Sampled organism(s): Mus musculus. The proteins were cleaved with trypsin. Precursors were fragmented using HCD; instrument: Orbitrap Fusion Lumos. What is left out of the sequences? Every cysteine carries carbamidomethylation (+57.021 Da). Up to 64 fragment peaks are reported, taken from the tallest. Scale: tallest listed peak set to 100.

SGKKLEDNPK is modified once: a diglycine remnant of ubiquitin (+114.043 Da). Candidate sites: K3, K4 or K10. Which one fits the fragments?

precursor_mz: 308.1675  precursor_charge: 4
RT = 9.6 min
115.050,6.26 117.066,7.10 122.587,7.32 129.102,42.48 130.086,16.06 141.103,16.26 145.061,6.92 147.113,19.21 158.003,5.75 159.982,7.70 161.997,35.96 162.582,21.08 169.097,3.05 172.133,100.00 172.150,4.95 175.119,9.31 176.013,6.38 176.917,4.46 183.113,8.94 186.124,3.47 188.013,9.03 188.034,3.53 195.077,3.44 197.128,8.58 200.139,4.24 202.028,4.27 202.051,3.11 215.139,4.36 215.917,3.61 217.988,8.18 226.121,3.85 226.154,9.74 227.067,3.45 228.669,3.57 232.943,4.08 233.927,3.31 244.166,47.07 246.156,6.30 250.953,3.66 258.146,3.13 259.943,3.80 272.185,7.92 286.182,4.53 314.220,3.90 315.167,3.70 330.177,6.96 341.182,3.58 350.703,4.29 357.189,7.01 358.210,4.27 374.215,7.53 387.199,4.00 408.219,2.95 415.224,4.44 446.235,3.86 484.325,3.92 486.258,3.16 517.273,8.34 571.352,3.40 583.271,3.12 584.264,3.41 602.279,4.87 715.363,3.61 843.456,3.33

The modification resides on K3; written in full, SGK[GG]KLEDNPK. Looking at b3 at 387.199 and y7 at 843.456, the match is with K3, not with K4. A modification at K3 accounts for y2^2 at 122.587, y1 at 147.113 and y2 at 244.166, whereas one at K10 does not.

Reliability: 95%
Annotated peaks:
a2 117.066
y2^2 122.587
y1-18 129.102
y1-17 130.086
b2 145.061
y1 147.113
y2-18 226.154
y2 244.166
y3-17 341.182
y3 358.210
b3 387.199
int K[GG]KL 484.325
int KLED 486.258
y5-18 584.264
y5 602.279
y6 715.363
y7 843.456